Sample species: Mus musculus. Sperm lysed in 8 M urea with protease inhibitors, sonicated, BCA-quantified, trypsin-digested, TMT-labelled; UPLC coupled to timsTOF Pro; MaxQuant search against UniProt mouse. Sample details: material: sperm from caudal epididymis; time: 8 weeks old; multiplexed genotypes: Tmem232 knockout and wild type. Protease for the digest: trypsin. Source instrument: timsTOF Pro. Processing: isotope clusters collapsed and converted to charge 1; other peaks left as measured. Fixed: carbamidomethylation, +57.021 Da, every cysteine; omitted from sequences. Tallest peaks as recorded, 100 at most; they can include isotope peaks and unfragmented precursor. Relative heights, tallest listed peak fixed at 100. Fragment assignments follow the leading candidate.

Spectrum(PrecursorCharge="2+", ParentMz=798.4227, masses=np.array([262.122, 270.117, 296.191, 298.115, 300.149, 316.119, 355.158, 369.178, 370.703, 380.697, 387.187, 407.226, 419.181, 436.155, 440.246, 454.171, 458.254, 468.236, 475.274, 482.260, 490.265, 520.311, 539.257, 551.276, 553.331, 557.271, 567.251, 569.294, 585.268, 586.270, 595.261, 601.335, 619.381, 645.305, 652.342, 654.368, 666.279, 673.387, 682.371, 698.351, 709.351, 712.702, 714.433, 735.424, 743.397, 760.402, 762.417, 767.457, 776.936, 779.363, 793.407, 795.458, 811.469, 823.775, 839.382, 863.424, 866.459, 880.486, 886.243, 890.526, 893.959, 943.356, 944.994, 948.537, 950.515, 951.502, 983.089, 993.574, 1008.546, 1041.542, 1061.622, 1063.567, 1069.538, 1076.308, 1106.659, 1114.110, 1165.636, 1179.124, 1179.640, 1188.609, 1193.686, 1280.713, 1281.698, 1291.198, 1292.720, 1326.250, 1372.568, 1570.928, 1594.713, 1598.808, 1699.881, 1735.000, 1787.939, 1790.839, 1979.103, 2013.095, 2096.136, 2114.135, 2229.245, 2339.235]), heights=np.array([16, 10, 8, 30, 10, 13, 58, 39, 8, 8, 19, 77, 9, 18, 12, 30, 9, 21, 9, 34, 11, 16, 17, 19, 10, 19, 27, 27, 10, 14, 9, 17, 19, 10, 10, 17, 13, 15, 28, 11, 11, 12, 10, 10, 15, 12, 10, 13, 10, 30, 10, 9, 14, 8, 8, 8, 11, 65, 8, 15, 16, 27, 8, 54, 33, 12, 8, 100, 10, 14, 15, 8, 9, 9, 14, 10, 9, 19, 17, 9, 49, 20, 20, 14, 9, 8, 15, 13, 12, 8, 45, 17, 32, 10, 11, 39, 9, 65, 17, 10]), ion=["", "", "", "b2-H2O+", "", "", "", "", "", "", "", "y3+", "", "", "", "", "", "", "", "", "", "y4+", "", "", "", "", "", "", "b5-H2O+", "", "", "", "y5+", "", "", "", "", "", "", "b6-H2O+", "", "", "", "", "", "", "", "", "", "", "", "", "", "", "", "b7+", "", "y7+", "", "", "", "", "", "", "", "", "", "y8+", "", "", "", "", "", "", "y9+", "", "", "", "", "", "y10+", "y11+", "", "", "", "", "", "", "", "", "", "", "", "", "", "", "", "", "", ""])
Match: EWSSILFNVLPYK (confidence 99%)
Elemental formula: C78H114N16O20
Theoretical neutral mass: 1594.8395 Da
Intensity explained: 22%
Backbone bonds with an ion: 9 of 12
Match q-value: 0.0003
Protein match: Dynein axonemal heavy chain 1 (Dnah1, E9Q8T7)
Residues: 1153-1165
Species: Mus musculus
Precursor neutral mass: 1594.831 Da
Residues whose order the peaks leave open: E1-W2, P11-K13